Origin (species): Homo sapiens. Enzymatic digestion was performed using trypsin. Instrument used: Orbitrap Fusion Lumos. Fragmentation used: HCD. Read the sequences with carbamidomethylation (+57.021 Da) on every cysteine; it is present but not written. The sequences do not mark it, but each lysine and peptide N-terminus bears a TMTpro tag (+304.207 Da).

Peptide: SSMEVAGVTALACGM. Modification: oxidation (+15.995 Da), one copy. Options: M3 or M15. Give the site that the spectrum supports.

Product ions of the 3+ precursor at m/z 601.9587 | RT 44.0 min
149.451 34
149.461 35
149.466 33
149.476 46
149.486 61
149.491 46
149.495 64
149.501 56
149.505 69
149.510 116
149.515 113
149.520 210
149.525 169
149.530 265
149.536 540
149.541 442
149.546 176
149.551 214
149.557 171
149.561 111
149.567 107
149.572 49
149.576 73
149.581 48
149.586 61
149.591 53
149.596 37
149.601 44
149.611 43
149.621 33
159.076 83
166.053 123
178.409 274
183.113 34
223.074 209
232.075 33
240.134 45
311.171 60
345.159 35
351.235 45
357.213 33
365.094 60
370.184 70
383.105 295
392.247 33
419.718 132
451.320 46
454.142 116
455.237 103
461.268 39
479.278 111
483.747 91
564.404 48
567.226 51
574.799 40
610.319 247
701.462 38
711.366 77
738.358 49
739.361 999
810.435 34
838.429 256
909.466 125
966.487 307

Site: M15. Peptide: SSMEVAGVTALACGM[Oxidation]. What is seen for y3 at 383.105, b4 at 739.361 and b7 at 966.487 fits M15 and does not fit M3.

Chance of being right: 99%
Labelled peaks: 159.076 y2-CH4SO | 166.053 y1 | 223.074 y2 | 345.159 internal-LAC | 357.213 internal-TALA | 365.094 y3-H2O | 383.105 y3 | 392.247 b1 | 454.142 y4 | 461.268 b2-H2O | 479.278 b2 | 567.226 y5 | 610.319 b3 | 711.366 a4 | 739.361 b4 | 810.435 a5 | 838.429 b5 | 909.466 b6 | 966.487 b7